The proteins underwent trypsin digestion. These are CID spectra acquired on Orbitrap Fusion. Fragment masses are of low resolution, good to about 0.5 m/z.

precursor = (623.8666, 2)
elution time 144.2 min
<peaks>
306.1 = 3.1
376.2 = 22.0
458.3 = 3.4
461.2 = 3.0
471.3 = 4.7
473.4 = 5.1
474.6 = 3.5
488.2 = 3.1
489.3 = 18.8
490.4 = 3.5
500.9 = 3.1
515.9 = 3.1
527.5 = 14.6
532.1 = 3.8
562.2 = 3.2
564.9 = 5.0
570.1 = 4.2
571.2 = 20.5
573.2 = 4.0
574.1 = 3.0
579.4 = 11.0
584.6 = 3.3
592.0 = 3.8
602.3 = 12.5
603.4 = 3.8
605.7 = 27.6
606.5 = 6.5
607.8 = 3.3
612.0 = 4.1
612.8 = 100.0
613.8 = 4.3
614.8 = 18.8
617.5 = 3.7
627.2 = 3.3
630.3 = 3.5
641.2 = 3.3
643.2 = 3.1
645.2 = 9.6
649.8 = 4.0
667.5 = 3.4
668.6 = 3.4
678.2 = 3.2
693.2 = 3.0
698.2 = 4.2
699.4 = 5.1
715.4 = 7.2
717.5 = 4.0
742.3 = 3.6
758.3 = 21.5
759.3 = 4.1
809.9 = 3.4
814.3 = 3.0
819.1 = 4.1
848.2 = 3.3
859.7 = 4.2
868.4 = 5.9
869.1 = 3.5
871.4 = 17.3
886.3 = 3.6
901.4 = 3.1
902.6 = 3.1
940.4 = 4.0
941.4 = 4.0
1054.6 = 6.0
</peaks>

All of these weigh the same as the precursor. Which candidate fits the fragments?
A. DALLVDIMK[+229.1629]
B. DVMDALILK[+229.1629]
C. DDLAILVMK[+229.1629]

Best fit: B
b and y ion matches: 4 for A, 10 for B and 4 for C.

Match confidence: 0.99
Annotated peaks: y1+ at 376.2, b7+ at 758.3, precursor-H2O++ at 614.8, y2+ at 489.3, b8+ at 871.4, y3+ at 602.3, b6+ at 645.2, y4+ at 715.4, y2-H2O+ at 471.3, b7+ M+1 at 759.3, b5+ at 532.1, y3+ M+1 at 603.4, y2+ M+1 at 490.4, b6-H2O+ at 627.2, b4+ at 461.2